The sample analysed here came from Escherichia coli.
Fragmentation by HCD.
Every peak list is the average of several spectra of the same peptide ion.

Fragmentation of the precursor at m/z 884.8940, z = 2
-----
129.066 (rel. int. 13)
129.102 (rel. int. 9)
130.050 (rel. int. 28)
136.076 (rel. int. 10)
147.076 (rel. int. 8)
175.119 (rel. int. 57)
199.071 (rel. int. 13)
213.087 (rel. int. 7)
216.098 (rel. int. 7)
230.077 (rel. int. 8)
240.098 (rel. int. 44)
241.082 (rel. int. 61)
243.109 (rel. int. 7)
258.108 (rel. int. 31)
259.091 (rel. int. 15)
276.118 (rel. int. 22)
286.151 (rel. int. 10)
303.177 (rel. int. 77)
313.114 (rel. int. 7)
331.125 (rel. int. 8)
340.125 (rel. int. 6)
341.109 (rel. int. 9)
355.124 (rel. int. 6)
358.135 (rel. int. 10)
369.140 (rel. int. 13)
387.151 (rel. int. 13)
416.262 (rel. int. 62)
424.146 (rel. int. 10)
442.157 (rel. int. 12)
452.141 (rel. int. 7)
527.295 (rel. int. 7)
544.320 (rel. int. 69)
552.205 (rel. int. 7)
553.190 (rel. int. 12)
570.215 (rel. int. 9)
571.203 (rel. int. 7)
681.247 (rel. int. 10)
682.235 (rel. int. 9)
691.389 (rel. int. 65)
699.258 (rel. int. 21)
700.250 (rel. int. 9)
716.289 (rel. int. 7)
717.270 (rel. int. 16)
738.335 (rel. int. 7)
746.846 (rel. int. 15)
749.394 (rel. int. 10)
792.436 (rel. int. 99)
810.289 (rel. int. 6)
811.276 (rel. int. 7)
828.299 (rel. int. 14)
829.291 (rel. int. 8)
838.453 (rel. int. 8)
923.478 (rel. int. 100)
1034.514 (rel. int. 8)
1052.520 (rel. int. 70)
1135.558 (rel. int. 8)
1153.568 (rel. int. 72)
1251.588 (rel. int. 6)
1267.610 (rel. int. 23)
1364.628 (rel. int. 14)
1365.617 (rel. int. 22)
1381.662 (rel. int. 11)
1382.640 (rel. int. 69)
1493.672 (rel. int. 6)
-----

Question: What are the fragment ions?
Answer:
  175.119 y1 +R
  303.177 y2 +Q
  416.262 y3 +I
  544.320 y4 +Q
  691.389 y5 +F
  792.436 y6 +T
  923.478 y7 +M
  1052.520 y8 +E
  1153.568 y9 +T
  1267.610 y10 +N
  1382.640 y11 +N[Deamidated]
  130.050 b1 +[Acetyl]-S
  259.091 b2 +E
  387.151 b3 +Q
  717.270 b6 +N[Deamidated]NT
  286.151 y2-NH3
  527.295 y4-NH3
  1034.514 y8-H2O
  1135.558 y9-H2O
  1364.628 y11-H2O
  1365.617 y11-NH3
  1493.672 y12-NH3
  746.846 y12-H2O²⁺
  241.082 b2-H2O
  369.140 b3-H2O
  699.258 b6-H2O
  828.299 b7-H2O
  829.291 b7-NH3
  216.098 internal NT
  230.077 internal N[Deamidated]N
  240.098 internal EQ-H2O
  258.108 internal EQ
  313.114 internal N[Deamidated]NT-H2O
  331.125 internal N[Deamidated]NT
  358.135 internal QN[Deamidated]N
  700.250 b6-H2O+i

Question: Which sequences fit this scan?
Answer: [Acetyl]-SEQN[Deamidated]NTEMTFQIQR (probable)